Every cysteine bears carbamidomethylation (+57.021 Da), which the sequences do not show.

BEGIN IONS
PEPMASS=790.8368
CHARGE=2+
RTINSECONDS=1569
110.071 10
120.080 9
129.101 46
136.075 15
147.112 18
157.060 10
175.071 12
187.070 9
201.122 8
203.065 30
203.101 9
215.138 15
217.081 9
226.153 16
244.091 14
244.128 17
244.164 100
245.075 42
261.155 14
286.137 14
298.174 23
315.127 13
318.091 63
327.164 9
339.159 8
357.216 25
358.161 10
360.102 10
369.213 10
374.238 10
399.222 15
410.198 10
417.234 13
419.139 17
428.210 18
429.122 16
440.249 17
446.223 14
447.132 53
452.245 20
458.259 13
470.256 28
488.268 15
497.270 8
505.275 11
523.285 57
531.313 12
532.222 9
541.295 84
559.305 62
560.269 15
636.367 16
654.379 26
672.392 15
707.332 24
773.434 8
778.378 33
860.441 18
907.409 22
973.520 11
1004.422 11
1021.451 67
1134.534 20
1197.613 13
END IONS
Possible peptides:
- SDDEINEAFNSDPK	high, 99%
Calculated monoisotopic mass: 1579.6638 Da; Explained intensity: 44%; Bond coverage: 10 of 13; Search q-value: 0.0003; Observed mass: 1579.659 Da
Ions assigned: y2+ 244.164, y9+ 1021.451, b3+ 318.091, b4+ 447.132, y1-H2O+ 129.101, b2+ 203.065, y6+ 707.332, y8+ 907.409, y10+ 1134.534, y4-H2O+ 428.210, y1+ 147.112, a4+ 419.139, b4-H2O+ 429.122, y2-H2O+ 226.153, y5+ 560.269, y4+ 446.223, NEA internal 315.127, a2+ 175.071, y9-NH3+ 1004.422, DDE internal 360.102, DEI internal 358.161, imm. F 120.080

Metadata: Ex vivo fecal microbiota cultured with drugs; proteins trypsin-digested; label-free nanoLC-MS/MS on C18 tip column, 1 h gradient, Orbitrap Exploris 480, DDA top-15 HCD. Recorded for this sample: organism: human gut metagenome; material: feces (ex vivo cultured gut microbiota). Enzyme: trypsin. Acquired on Orbitrap Exploris 480 with HCD.